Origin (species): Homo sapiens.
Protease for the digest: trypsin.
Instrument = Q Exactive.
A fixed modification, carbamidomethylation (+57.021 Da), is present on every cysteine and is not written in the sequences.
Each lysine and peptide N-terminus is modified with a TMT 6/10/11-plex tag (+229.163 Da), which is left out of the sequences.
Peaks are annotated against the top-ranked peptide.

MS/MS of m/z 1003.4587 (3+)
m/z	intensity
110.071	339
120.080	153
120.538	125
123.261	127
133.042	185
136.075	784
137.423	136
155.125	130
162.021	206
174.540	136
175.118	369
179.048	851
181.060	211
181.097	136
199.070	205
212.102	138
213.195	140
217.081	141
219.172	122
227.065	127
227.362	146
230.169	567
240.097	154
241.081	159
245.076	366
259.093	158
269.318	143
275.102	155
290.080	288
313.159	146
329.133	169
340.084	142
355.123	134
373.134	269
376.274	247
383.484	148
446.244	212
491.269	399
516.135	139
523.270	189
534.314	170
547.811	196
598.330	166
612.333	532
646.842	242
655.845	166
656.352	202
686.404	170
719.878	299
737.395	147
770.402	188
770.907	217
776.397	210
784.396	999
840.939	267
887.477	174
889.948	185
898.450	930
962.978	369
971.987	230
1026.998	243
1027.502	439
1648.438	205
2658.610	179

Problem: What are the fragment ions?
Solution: 179.048 y1; 446.244 b2; 491.269 b6^2+; 547.811 b7^2+; 612.333 b8^2+; 655.845 b9^2+; 719.878 b10^2+; 784.396 b11^2+; 840.939 b12^2+; 898.450 b13^2+; 962.978 b14^2+; 1026.998 b15^2+; 290.080 y2-18; 646.842 b9-18^2+; 889.948 b13-17^2+; 199.070 internal ES-18; 217.081 internal ES; 227.065 internal DE-18; 245.076 internal DE; 355.123 internal DEQ-18; 373.134 internal DEQ; 110.071 imm H; 133.042 imm C(cam); 136.075 imm Y; 230.169 intact tag; 656.352 b9^2+ iso1; 1027.502 b15^2+ iso1

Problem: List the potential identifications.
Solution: TDRLEHLESQELDEQIYQEDEC - 0.99

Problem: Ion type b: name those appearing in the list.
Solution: b2, b6, b7, b8, b9, b10, b11, b12, b13, b14 and b15.

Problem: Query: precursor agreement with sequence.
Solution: Error -0.4 ppm vs. calculated m/z 1003.4591.